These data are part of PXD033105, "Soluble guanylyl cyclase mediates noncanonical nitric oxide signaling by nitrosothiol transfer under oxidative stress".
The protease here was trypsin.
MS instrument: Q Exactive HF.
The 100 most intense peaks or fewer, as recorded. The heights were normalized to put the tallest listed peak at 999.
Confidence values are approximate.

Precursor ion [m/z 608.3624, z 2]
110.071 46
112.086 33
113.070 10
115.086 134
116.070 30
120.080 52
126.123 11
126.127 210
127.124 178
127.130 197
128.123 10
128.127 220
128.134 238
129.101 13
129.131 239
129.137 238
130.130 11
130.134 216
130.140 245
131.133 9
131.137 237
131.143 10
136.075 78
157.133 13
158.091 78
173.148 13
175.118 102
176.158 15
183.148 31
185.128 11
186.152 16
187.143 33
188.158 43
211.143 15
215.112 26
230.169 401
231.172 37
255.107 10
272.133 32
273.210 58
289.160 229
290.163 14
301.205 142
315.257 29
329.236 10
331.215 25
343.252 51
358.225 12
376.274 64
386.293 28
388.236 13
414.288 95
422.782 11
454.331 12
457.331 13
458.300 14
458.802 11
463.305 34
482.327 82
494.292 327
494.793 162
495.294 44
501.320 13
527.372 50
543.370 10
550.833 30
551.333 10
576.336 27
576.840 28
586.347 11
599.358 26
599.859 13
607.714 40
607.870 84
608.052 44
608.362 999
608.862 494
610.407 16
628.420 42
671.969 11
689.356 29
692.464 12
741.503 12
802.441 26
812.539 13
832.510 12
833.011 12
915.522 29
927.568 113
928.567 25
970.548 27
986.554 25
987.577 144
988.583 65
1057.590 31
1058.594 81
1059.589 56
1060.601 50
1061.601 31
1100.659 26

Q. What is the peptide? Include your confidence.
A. (tmt)-ALLTLADGGR (99%)

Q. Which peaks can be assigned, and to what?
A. 608.362 parent 2+ | 608.862 parent 2+ isotope | 230.169 tag ion | 130.140 reporter ion | 129.131 reporter ion | 128.134 reporter ion | 129.137 reporter ion | 131.137 reporter ion | 289.160 y3 | 128.127 reporter ion | 130.134 reporter ion | 126.127 reporter ion | 127.130 reporter ion | 127.124 reporter ion | 301.205 b1 | 927.568 b7 | 175.118 y1 | 414.288 b2 | 158.091 y1-NH3 | 273.210 a1 | 527.372 b3 | 628.420 b4 | 231.172 tag ion isotope | 112.086 R-NH3 immonium | 272.133 y3-NH3 | 915.522 y9 | 689.356 y7 | 386.293 a2 | 599.358 parent-H2O 2+ | 215.112 y2-NH3 | 802.441 y8 | 928.567 b7 isotope | 610.407 b4-H2O | 290.163 y3 isotope | 812.539 b6 | 599.859 parent-H2O 2+ isotope | 741.503 b5 | 126.123 reporter ion | 130.130 reporter ion | 131.143 reporter ion | 128.123 reporter ion | 131.133 reporter ion

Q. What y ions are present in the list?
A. y1, y3, y7, y8 and y9.

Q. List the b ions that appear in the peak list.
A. b1, b2, b3, b4, b5, b6 and b7.

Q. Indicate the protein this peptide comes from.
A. Annexin A3 (Anxa3, P14669, Rattus norvegicus), residues 156 to 165.

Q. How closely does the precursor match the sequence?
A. We calculate m/z 608.3666, so the error is -6.8 ppm.